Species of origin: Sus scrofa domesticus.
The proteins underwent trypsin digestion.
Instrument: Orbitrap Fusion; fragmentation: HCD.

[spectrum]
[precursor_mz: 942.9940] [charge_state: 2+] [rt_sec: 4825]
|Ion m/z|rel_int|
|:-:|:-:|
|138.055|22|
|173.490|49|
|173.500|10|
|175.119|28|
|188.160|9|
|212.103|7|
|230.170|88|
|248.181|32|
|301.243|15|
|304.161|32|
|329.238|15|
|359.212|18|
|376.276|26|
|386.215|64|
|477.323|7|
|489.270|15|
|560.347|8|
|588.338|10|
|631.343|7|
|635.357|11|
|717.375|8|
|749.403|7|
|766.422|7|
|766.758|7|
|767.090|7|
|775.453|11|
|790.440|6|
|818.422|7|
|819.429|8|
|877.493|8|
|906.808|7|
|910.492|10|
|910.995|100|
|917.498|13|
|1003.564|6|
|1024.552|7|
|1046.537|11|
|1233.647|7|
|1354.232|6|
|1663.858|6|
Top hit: [TMT6plex]-VC[Carbamidomethyl]VETVESGAM[Oxidation]TK[TMT6plex]
How sure: confident
Competing matches: -
Modifications: a TMT 6/10/11-plex tag on the N-terminus, carbamidomethylation on C2, oxidation on M11 and a TMT 6/10/11-plex tag on K13; Theoretical neutral mass: 1883.9738 Da; Precursor mass error: -0.2 ppm; Measured neutral mass: 1883.973 Da; Residues whose order the peaks leave open: S8-M11
Assignments:
- whole tag, 230.170
- a1, 301.243
- b1, 329.238
- y1, 376.276
- y2, 477.323
- b2, 489.270
- a3, 560.347
- b3, 588.338
- b4, 717.375
- y6-CH4SO, 775.453
- b5, 818.422
- parent-CH4SO²⁺, 910.995
- b6, 917.498
- y8-CH4SO, 1003.564
- b7, 1046.537
- y10-CH4SO, 1233.647